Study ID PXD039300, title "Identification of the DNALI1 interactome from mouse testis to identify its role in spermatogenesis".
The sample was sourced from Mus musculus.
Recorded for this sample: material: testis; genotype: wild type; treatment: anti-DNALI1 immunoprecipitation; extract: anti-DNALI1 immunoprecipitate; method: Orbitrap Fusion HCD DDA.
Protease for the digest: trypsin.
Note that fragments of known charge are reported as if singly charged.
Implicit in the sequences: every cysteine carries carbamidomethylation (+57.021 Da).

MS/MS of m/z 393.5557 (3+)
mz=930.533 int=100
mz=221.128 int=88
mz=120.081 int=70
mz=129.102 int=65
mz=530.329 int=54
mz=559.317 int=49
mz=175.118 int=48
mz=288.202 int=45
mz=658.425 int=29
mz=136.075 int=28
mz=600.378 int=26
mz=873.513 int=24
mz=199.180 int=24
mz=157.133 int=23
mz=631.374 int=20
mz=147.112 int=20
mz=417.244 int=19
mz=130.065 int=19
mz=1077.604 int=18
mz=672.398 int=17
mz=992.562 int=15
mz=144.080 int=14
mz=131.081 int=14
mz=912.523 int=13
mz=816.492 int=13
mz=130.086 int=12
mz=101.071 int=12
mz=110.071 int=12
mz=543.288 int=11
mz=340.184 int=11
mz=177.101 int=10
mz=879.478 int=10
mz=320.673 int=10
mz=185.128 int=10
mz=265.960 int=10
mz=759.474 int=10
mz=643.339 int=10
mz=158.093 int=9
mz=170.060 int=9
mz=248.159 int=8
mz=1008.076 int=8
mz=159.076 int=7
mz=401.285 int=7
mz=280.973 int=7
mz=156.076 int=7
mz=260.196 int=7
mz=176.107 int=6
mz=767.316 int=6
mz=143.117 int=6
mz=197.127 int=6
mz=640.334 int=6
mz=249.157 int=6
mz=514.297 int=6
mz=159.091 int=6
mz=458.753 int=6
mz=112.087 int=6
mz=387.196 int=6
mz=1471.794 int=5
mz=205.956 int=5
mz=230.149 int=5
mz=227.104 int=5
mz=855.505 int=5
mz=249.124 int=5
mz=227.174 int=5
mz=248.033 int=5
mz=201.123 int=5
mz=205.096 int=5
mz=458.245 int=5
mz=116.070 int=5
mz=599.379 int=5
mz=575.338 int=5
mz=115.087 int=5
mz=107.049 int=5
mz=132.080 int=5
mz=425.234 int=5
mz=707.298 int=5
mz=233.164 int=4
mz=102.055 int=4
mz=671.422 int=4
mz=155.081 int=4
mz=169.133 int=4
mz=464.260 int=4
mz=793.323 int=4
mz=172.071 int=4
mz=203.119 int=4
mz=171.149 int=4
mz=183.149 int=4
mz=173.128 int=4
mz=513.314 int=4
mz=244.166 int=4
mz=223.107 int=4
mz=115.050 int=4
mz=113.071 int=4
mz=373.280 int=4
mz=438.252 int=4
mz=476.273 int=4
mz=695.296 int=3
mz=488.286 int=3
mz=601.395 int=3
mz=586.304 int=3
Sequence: TFGGGTRLEIK, probability 99%
Mods: none
Elemental formula: C52H87N15O16
Error: -0.2 ppm
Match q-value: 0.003
Observed mass: 1177.645 Da
Stretches of unproven order: R7-E9
Fragment matches:
- y1, 147.112
- y2, 260.196
- y5, 658.425
- y6, 759.474
- y7, 816.492
- y8, 873.513
- y9, 930.533
- y10, 1077.604
- b2, 249.124
- y1-18, 129.102
- y1-17, 130.086
- y8-18, 855.505
- y9-18, 912.523
- b8-17^2+, 387.196
- a2, 221.128
- int GGG, 172.071
- imm E, 102.055
- imm R-17, 112.087
- imm F, 120.081